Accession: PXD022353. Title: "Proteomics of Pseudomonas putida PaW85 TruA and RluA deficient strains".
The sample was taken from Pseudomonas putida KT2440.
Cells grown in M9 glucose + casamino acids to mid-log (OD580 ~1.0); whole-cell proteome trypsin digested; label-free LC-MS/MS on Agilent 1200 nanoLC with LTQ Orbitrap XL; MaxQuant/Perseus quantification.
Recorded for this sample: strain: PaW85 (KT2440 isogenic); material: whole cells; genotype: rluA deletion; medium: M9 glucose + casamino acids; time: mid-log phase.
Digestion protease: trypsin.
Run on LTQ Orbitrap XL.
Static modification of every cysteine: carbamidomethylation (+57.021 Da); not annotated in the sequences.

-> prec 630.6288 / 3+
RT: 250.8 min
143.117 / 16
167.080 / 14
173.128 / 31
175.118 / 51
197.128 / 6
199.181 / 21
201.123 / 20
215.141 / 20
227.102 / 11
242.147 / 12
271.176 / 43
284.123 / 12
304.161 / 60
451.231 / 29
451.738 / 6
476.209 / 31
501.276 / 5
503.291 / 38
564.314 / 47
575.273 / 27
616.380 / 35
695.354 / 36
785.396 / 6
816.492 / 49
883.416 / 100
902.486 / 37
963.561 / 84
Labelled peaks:
883.416	y7
304.161	y2
175.118	y1
564.314	y4
695.354	y5
173.128	internal LS-CO
451.231	y3
201.123	internal LS
215.141	a2
Candidate: ELSNFESSIGMMLFER (prob. 0.90)
Precursor error: -2.8 ppm | Bond coverage: 6 of 15 | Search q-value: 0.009 | From protein: Transcriptional regulator, LysR family (PP_3779, Q88GE5) | Residues: 37-52 | Organism: Pseudomonas putida | Observed mass: 1888.865 Da | Stretches of unproven order: E1-I9, G10-M11